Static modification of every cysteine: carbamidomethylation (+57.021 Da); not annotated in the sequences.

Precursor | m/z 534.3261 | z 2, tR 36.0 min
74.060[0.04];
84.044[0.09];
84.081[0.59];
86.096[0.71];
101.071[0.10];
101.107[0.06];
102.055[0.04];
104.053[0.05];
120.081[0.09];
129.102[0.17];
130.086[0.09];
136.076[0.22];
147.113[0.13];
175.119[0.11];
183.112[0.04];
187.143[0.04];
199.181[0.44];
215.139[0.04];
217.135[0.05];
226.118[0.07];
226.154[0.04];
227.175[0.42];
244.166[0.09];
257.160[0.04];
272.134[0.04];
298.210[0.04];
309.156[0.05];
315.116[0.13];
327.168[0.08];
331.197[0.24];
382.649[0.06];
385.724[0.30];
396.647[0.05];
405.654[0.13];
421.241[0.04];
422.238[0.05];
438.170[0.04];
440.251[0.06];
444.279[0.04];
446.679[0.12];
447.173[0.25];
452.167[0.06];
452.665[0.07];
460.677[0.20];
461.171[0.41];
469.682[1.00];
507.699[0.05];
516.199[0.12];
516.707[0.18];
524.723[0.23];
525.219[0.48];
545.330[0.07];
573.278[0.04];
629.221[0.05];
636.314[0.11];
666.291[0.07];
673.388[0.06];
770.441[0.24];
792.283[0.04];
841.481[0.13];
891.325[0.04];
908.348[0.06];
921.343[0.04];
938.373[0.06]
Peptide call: LLAPQTLPSK, high, 95%
Modified residues: none; Calculated monoisotopic mass: 1066.6386 Da; Precursor error: -0.9 ppm; Measured neutral mass: 1066.638 Da; Termini: one end was not made by the enzyme
Peak annotations:
* 74.060 = T immonium
* 84.044 = Q-NH3 immonium
* 84.081 = K-NH3 immonium
* 86.096 = L/I immonium
* 101.071 = Q immonium
* 101.107 = K immonium
* 129.102 = y1-H2O
* 130.086 = y1-NH3
* 147.113 = y1
* 199.181 = a2
* 227.175 = b2
* 298.210 = b3
* 309.156 = internal-PQT-H2O
* 327.168 = internal-PQT
* 331.197 = y3
* 385.724 = y7++
* 421.241 = y8++
* 440.251 = internal-PQTL
* 444.279 = y4
* 545.330 = y5
* 673.388 = y6
* 770.441 = y7
* 841.481 = y8

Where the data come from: Taxon: Homo sapiens. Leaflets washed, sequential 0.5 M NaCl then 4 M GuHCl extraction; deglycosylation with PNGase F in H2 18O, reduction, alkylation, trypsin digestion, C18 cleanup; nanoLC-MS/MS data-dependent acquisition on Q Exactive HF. Recorded for this sample: material: aortic valve leaflet; extract: 4 M guanidine hydrochloride extract (core matrisome), deglycosylated. Proteins were subjected to digestion with trypsin. MS/MS on Q Exactive HF, fragmentation by HCD.